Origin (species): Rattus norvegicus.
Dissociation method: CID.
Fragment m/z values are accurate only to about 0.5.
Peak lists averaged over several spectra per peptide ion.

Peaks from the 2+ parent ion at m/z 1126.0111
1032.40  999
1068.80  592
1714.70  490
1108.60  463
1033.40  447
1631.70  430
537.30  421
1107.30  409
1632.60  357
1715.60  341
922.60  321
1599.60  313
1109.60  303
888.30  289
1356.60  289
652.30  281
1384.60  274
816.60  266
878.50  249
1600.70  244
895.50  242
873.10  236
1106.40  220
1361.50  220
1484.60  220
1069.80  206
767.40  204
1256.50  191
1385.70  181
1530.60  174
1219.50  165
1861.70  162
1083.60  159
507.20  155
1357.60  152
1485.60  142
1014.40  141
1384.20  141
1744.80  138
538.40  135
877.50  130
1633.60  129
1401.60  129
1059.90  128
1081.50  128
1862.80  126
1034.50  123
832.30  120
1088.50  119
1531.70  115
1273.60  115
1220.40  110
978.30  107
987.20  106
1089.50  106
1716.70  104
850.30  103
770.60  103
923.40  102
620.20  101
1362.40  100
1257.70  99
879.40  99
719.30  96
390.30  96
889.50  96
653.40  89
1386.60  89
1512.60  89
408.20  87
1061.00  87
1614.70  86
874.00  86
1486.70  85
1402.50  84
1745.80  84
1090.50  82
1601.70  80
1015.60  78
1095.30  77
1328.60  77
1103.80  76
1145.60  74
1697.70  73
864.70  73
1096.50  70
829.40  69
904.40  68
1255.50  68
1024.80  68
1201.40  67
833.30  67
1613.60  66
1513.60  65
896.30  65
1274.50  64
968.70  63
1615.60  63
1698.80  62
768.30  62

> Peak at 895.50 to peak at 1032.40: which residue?
The gap is 136.90, which matches histidine (H), residue mass 137.06.

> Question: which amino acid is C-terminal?
It is lysine (K).

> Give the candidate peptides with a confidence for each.
1) DYEVITEQQIHQDDFGEGK	99%

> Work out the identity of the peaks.
y4 = 390.30 | b3 = 408.20 | b4 = 507.20 | y5 = 537.30 | y5 iso1 = 538.40 | b5 = 620.20 | y6 = 652.30 | y6 iso1 = 653.40 | y7 = 767.40 | y7 iso1 = 768.30 | y14++ = 816.60 | b7-H2O = 832.30 | b7-H2O iso1 = 833.30 | b7 = 850.30 | y15++ = 873.10 | y8 = 895.50 | y16++ = 922.60 | b8 = 978.30 | y17++ = 987.20 | y9-H2O = 1014.40 | y9-H2O iso1 = 1015.60 | y9 = 1032.40 | y9 iso1 = 1033.40 | y18++ = 1068.80 | b9-H2O = 1088.50 | b9 = 1106.40 | y10 = 1145.60 | b10-H2O = 1201.40 | b10 = 1219.50 | b10 iso1 = 1220.40 | y11-H2O = 1255.50 | y11-NH3 = 1256.50 | y11-NH3 iso1 = 1257.70 | y11 = 1273.60 | y11 iso1 = 1274.50 | a11 = 1328.60 | b11 = 1356.60 | b11 iso1 = 1357.60 | y12-NH3 = 1384.60 | y12-NH3 iso1 = 1385.70 | y12 = 1401.60 | y12 iso1 = 1402.50 | b12 = 1484.60 | b12 iso1 = 1485.60 | y13-H2O = 1512.60 | y13 = 1530.60 | y13 iso1 = 1531.70 | b13 = 1599.60 | b13 iso1 = 1600.70 | y14-H2O = 1613.60 | y14-NH3 = 1614.70 | y14-NH3 iso1 = 1615.60 | y14 = 1631.70 | y14 iso1 = 1632.60 | b14-NH3 = 1697.70 | b14-NH3 iso1 = 1698.80 | b14 = 1714.70 | b14 iso1 = 1715.60 | y15 = 1744.80 | y15 iso1 = 1745.80 | b15 = 1861.70 | b15 iso1 = 1862.80